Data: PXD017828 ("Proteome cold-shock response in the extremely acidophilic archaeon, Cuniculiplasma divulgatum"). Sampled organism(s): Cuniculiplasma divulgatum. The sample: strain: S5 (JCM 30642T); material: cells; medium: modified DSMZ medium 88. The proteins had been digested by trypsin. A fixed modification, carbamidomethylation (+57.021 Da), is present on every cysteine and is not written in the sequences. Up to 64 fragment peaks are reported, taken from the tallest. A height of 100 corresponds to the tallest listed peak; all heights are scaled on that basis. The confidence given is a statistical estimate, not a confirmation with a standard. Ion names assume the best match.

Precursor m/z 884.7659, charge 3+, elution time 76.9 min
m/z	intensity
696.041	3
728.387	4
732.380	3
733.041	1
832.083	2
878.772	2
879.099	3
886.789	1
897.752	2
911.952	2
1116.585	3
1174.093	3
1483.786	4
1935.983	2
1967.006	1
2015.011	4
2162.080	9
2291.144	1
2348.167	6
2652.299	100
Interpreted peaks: y10 (1116.59), y17 (2015.01), y18 +F (2162.08), y20++ +GQ (1174.09), y21+++ +F (832.08), precursor-H2O+++ (878.77), precursor-NH3+++ (879.10), precursor (2652.30)
First choice: GTFGQFMDFIYTKPTIAEDTIEK
Probability correct: 60%
Observed mass: 2651.276 Da